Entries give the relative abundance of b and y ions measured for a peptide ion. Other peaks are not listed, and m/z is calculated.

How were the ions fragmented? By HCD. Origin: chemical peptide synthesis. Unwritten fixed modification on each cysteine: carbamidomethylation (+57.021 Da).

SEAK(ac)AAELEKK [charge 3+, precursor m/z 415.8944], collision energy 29
138.108	1	y2^2+
147.113	22	y1
217.082	56	b2
229.616	1	b4^2+
259.171	9	y4^2+
275.208	42	y2
288.119	5	b3
323.692	1	y5^2+
359.211	8	y6^2+
394.729	12	y7^2+
404.250	16	y3
458.225	12	b4
479.782	47	y8^2+
515.301	54	y9^2+
517.334	38	y4
529.262	11	b5
579.822	5	y10^2+
600.299	3	b6
646.377	32	y5
717.414	52	y6
788.451	100	y7
958.557	4	y8

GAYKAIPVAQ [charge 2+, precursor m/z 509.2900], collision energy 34
129.066	9	b2
147.076	100	y1
218.114	67	y2
292.129	4	b3
317.182	2	y3
351.203	13	b7^2+
414.235	18	y4
420.224	7	b4
491.261	30	b5
604.345	50	b6
701.398	4	b7
800.466	21	b8
871.504	16	b9

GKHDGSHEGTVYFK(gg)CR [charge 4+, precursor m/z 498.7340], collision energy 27
168.078	1	y2^2+
175.119	9	y1
186.124	16	b2
289.147	6	y3^2+
335.150	57	y2
336.149	7	b10^3+
360.165	6	b7^2+
362.682	29	y4^2+
363.183	8	y7^3+
424.686	7	b8^2+
438.210	7	b4
444.213	17	y5^2+
453.197	3	b9^2+
503.720	43	b10^2+
553.255	100	b11^2+
577.287	87	y3
602.937	18	y14^3+
634.786	71	b12^2+
645.636	3	y15^3+
708.321	18	b13^2+
719.322	3	b7
724.356	65	y4
835.373	3	y13^2+
887.419	15	y5
1105.502	3	b11

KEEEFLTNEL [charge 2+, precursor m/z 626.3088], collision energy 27
132.102	25	y1
258.145	4	b2
261.145	12	y2
375.187	14	y3
387.187	7	b3
388.695	3	b6^2+
439.219	9	b7^2+
476.235	17	y4
496.240	2	b8^2+
516.230	19	b4
560.761	43	b9^2+
589.319	8	y5
663.298	49	b5
736.388	2	y6
776.383	100	b6
877.430	50	b7
991.473	52	b8
1120.516	46	b9

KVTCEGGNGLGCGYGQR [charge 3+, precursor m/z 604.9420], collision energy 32
175.119	18	y1
228.171	3	b2
262.135	2	y4^2+
303.178	2	y2
329.218	3	b3
360.199	21	y3
370.661	9	y6^2+
399.172	2	y7^2+
423.692	3	b8^2+
452.203	20	b9^2+
455.714	1	y8^2+
489.249	3	b4
523.262	13	y4
569.757	19	y11^2+
580.284	56	y5
618.292	4	b5
675.313	3	b6
732.334	5	b7
740.314	23	y6
797.336	100	y7
846.377	4	b8
903.399	33	b9
910.420	4	y8
967.441	3	y9
1016.483	4	b10
1073.504	4	b11

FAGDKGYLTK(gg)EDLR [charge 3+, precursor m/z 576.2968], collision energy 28
175.119	11	y1
219.113	24	b2
288.203	52	y2
387.709	10	y5^2+
403.230	10	y3
438.233	19	y6^2+
494.775	4	y7^2+
532.273	36	y4
668.865	7	y10^2+
720.344	5	b12^2+
726.378	12	y11^2+
739.341	19	b7
754.889	100	y12^2+
774.410	28	y5
790.407	75	y13^2+
852.425	18	b8
875.458	28	y6
953.473	12	b9
988.542	10	y7
1208.627	10	y9

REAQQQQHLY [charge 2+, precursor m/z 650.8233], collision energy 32
182.081	2	y1
286.151	2	b2
295.165	6	y2
307.156	5	b5^2+
357.188	3	b3
371.186	8	b6^2+
432.224	11	y3
435.215	7	b7^2+
472.733	3	y7^2+
485.247	12	b4
503.744	100	b8^2+
560.283	37	y4
613.305	13	b5
741.364	22	b6
869.422	82	b7
1006.481	17	b8

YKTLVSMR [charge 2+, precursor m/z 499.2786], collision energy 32
175.119	5	y1
292.166	17	b2
306.159	1	y2
393.191	7	y3
417.747	10	y7^2+
492.260	14	y4
605.344	24	y5
706.392	100	y6
834.487	4	y7

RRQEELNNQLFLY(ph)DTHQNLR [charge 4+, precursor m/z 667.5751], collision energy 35
175.119	26	y1
285.659	6	b4^2+
334.185	43	y5^2+
350.180	18	b5^2+
384.709	35	y6^2+
402.246	10	y3
406.722	6	b6^2+
463.744	20	b7^2+
520.765	40	b8^2+
530.305	72	y4
563.737	9	y8^2+
584.794	100	b9^2+
620.280	9	y9^2+
641.337	84	b10^2+
667.363	65	y5
693.814	17	y10^2+
714.871	62	b11^2+
750.356	8	y11^2+
768.411	23	y6
771.413	32	b12^2+
883.438	26	y7
950.441	32	b14^2+
1126.468	30	y8
1239.552	8	y9

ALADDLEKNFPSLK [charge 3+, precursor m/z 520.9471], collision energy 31
147.113	20	y1
185.128	65	b2
256.166	4	b3
260.197	8	y2
347.229	15	y3
371.193	3	b4
417.248	6	y7^2+
444.282	100	y4
481.769	4	y8^2+
486.219	3	b5
538.311	17	y9^2+
591.350	47	y5
595.824	25	y10^2+
653.338	19	y11^2+
688.856	66	y12^2+
705.393	24	y6
745.398	10	y13^2+
833.488	29	y7
962.531	30	y8
970.484	3	b9
1075.615	3	y9
1190.642	5	y10

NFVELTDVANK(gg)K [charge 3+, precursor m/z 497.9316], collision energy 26
147.113	18	y1
262.119	28	b2
287.669	12	y4^2+
337.203	7	y5^2+
361.187	20	b3
389.251	17	y2
445.241	12	y7^2+
490.230	15	b4
501.783	13	y8^2+
503.294	42	y3
566.304	23	y9^2+
574.331	100	y4
603.314	13	b5
615.838	44	y10^2+
673.399	26	y5
689.372	18	y11^2+
788.426	28	y6
819.388	19	b7
889.474	32	y7
918.457	6	b8
1002.558	16	y8

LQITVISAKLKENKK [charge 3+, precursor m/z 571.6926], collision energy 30
147.113	6	y1
242.150	48	b2
275.208	2	y2
355.234	4	b3
389.251	3	y3
479.806	3	y8^2+
518.293	3	y4
523.322	5	y9^2+
579.864	14	y10^2+
629.398	13	y11^2+
646.388	3	y5
679.922	45	y12^2+
736.464	100	y13^2+
759.472	3	y6
800.493	12	y14^2+
887.567	2	y7
958.604	3	y8
1045.636	6	y9
1158.720	3	y10

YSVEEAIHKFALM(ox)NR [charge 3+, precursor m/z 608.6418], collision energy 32
175.119	5	y1
251.103	50	b2
289.162	4	y2
350.171	2	b3
436.197	6	y3
448.245	8	y7^2+
479.214	2	b4
516.774	40	y8^2+
529.269	1	b9^2+
549.281	11	y4
573.316	12	y9^2+
608.835	30	y10^2+
620.318	20	y5
673.356	40	y11^2+
737.877	81	y12^2+
767.387	51	y6
768.382	15	b13^2+
787.411	96	y13^2+
830.927	100	y14^2+
895.482	31	y7
1032.541	26	y8
1145.625	4	y9
1216.662	2	y10
1345.704	1	y11

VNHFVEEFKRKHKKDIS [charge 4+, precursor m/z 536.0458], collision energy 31
106.050	26	y1
110.071	22	immonium H
214.119	22	b2
219.134	5	y2
351.178	22	b3
363.682	2	b6^2+
364.208	6	y6^2+
429.595	34	y10^3+
462.256	7	y4
472.609	11	y11^3+
498.246	15	b4
515.623	7	y12^3+
548.646	11	y13^3+
570.354	14	y9^2+
590.351	6	y5
597.314	11	b5
597.669	40	y14^3+
603.341	6	b14^3+
641.683	13	b15^3+
643.355	100	y15^3+
643.888	17	y10^2+
679.378	17	b16^3+
681.369	43	y16^3+
707.883	2	b11^2+
708.410	16	y11^2+
726.357	6	b6
772.931	18	y12^2+
822.465	10	y13^2+
855.400	5	b7
895.999	11	y14^2+